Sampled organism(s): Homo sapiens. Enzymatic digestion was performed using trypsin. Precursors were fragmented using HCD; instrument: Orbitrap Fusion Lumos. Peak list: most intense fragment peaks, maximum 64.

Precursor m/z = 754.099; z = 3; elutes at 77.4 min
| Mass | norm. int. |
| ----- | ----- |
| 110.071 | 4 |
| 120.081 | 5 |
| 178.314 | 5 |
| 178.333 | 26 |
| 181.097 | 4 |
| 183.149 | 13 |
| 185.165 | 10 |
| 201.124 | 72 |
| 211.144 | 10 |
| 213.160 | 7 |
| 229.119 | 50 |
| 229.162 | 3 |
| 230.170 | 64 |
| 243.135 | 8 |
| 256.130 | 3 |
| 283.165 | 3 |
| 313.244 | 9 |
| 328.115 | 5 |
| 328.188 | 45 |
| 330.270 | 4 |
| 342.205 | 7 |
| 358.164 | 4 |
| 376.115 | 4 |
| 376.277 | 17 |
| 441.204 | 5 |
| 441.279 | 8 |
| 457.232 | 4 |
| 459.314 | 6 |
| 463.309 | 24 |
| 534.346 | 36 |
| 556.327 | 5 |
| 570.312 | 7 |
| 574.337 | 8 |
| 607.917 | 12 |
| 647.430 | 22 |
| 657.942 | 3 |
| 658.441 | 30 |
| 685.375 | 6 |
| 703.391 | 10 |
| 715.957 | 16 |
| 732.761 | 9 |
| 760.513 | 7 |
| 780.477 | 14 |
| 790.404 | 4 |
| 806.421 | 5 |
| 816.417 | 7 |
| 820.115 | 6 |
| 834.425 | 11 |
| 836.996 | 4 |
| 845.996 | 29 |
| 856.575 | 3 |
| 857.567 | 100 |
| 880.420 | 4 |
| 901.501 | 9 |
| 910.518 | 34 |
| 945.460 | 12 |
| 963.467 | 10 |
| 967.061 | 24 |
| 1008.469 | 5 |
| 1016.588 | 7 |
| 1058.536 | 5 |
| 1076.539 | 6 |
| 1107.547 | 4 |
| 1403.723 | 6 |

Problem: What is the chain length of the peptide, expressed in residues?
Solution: It has 16 residues.

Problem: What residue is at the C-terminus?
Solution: Lysine, K.

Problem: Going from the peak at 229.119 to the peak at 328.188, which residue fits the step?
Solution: The spacing comes out at 99.069. That corresponds to valine (V), residue mass 99.068.

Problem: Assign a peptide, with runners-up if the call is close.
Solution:
1) DIVIEMEDTK[+229.1629]PLLASK[+229.1629], 99%

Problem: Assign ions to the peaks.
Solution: 183.15 PL-CO internal, 185.17 IV-CO internal, 201.12 a2+, 211.14 PL internal, 213.16 IV internal, 229.12 b2+, 230.17 intact tag, 243.14 IE internal, 328.19 b3+, 342.21 VIE internal, 376.12 MED internal, 376.28 y1+, 459.31 TK[+229.1629] internal, 463.31 y2+, 534.35 y3+, 556.33 DTK[+229.1629]-H2O internal, 570.31 b5+, 574.34 DTK[+229.1629] internal, 607.92 y7++, 647.43 y4+, 658.44 y8++, 715.96 y9++, 760.51 y5+, 780.48 y10++, 837.00 y11-H2O++, 846.00 y11++, 857.57 y6+, 910.52 y12++, 967.06 y13++, 1016.59 y14++, 1403.72 b10+